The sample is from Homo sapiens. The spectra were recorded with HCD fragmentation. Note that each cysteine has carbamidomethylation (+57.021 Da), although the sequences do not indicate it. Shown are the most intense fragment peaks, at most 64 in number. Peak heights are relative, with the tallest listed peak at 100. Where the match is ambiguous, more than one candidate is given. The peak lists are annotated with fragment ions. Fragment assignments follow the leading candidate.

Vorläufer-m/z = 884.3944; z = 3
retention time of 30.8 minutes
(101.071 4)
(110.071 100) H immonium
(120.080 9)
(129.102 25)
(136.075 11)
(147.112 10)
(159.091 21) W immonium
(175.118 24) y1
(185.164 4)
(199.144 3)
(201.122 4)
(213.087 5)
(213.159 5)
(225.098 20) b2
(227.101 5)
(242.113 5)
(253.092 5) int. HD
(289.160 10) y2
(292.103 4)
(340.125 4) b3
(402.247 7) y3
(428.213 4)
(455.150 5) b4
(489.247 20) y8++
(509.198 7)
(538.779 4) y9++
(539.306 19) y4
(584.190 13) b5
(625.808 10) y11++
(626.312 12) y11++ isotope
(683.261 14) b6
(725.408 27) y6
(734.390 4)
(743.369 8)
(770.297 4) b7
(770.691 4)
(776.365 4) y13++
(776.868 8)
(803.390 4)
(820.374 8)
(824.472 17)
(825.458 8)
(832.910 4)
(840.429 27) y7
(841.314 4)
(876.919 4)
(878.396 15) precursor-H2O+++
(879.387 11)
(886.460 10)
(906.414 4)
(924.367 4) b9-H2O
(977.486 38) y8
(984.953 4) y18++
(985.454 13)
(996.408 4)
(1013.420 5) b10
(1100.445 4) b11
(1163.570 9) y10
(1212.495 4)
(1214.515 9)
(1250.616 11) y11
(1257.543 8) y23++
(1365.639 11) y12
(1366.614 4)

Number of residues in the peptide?
The peptide is 24 residues long.

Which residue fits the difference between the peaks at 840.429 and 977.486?
The difference is 137.057, which corresponds to histidine (H), residue mass 137.059.

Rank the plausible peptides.
HSDDEVSATASWDSSVHDSVHLNR
Confidence in the match: 99%

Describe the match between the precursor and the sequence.
The calculated m/z equals 884.3954; accordingly, the error equals -1.1 ppm.

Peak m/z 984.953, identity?
For m/z 984.953, the assignment is y18++: the last 18 residues (SATASWDSSVHDSVHLNR), charge 2+.

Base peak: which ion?
Ion: H immonium. m/z: 110.071. Corresponds to the immonium ion of histidine.